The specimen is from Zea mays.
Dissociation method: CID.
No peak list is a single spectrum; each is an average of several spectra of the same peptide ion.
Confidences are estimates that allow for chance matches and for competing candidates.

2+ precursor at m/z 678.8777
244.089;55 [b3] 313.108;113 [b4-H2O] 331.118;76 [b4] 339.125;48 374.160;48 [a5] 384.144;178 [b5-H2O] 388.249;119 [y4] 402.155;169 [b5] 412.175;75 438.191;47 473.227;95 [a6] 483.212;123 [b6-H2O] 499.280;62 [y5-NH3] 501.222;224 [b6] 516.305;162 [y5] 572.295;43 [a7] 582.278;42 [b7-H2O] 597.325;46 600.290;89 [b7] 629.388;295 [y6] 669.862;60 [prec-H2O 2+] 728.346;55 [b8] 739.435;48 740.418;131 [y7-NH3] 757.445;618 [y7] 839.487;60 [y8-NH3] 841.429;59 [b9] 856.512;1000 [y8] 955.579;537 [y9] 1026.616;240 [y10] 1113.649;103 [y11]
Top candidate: GDASAVVQLQGAIK [near certain, 99%]
Elemental formula: C58H101N17O20
Theoretical neutral mass: 1355.7409 Da
Share of listed intensity explained: 95%
Cleavages seen: 8 of 13
Order not shown by the fragments: G1-A3, G11-K14